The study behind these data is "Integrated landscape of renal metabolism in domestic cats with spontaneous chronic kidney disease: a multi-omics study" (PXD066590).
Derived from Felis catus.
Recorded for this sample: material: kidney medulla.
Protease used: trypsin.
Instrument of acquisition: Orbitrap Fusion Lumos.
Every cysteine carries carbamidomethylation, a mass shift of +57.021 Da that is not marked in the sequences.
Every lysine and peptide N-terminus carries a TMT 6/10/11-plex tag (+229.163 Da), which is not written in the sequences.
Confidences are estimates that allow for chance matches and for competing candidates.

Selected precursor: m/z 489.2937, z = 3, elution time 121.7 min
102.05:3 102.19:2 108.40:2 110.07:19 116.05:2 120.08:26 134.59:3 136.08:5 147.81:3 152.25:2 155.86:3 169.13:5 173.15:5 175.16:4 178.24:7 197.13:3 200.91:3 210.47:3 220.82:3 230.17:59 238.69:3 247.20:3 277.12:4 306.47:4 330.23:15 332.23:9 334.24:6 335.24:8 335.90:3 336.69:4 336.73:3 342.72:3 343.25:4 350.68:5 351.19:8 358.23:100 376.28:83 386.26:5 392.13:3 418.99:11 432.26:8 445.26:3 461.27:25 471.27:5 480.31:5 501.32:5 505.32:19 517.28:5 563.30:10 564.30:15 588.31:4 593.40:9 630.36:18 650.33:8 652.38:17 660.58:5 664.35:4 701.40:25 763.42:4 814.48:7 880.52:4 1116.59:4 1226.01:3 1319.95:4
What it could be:
#1 LSAEAIFEK, probability 0.99
Modified residues: only the fixed ones; Formula: C62[13C]8H114N12[15N]2O19; Theoretical neutral mass: 1464.8594 Da; Explained intensity: 40%; Source protein: DHHA2 domain-containing protein (PRUNE1, A0ABI8A2M2); Residues: 433-441; Species: Felis catus; Observed mass: 1464.859 Da; Order taken from the database: S2-A3
Explained peaks:
102.05: imm. E
120.08: imm. F
230.17: tag ion
343.25: b1
376.28: y1
501.32: b3
505.32: y2
630.36: b4
652.38: y3
701.40: b5
814.48: b6